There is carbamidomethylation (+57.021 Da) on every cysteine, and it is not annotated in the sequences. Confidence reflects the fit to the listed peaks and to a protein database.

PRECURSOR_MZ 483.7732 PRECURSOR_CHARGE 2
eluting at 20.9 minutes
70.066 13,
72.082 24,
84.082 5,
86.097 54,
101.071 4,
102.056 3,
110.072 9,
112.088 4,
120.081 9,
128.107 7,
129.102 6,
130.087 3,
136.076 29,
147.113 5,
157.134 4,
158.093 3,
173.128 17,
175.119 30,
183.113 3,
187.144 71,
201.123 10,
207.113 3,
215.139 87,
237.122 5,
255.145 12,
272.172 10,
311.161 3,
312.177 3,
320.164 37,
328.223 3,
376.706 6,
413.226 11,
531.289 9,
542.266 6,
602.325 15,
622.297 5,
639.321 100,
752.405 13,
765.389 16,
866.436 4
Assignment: TLIPETHR (firm)
PTMs: none; Chemical formula: C42H71N13O13; Matched intensity: 70%; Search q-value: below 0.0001; Source protein: Pyridoxamine 5'-phosphate oxidase N-terminal domain-containing protein (FRAAL4255, Q0RHX6); Position in protein: 2-9; Taxon: Frankia alni; Precursor neutral mass: 965.532 Da; Order not fixed by the main ion series: T1-L2
Annotation: 175.119 y1; 312.177 y2; 413.226 y3; 542.266 y4; 639.321 y5; 320.164 y5++; 752.405 y6; 376.706 y6++; 215.139 b2; 328.223 b3; 158.093 y1-NH3; 622.297 y5-NH3; 311.161 y5-H2O++; 187.144 a2; 70.066 Imm-P; 86.097 Imm-L/I; 102.056 Imm-E; 110.072 Imm-H; 112.088 Imm-R-NH3
Probably co-isolated: VTYAQVER, charge 2, m/z 483.26; its peaks: 201.123 b2; 531.289 y4; 602.325 y5; 765.389 y6; 866.436 y7

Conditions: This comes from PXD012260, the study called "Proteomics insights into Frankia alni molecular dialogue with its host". Species of origin: Frankia alni ACN14a. Conditions of this sample: strain: ACN14a. Protein cleavage by trypsin. Spectrometer: Q Exactive.